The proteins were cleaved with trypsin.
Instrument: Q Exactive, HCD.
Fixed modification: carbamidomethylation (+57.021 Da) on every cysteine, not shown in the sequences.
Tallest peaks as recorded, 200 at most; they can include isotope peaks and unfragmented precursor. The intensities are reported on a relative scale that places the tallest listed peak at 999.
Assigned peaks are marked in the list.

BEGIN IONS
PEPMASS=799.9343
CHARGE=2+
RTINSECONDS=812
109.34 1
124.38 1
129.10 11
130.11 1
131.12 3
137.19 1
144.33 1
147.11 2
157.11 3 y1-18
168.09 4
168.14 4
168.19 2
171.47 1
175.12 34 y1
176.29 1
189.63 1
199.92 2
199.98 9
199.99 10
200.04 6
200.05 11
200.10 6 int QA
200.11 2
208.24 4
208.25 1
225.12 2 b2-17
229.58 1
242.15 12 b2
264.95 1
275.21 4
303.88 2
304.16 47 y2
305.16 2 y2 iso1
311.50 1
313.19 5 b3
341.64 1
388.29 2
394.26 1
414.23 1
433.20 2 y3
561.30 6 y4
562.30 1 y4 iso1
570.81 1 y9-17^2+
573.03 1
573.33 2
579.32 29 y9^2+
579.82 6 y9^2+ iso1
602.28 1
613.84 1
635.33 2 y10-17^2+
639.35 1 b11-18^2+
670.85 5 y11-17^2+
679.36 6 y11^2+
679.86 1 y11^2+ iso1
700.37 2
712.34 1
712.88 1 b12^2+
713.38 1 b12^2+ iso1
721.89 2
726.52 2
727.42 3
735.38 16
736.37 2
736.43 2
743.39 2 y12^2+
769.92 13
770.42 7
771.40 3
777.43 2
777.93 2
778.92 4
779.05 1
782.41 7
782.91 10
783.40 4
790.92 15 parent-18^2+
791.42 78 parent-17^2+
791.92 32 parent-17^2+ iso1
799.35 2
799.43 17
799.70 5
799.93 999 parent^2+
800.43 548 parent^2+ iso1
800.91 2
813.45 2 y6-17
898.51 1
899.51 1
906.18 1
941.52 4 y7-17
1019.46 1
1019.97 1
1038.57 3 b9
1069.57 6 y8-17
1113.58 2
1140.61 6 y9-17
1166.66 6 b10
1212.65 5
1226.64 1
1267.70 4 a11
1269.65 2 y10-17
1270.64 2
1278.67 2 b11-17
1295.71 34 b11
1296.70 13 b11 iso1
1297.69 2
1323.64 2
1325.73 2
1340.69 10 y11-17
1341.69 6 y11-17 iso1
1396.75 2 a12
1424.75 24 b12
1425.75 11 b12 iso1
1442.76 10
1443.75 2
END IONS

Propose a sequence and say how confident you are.
LQAEAQQLRKEER
Posterior probability: 0.99

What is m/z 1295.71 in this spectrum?
For m/z 1295.71, the assignment is b11: the first 11 residues (LQAEAQQLRKE), charge 1+.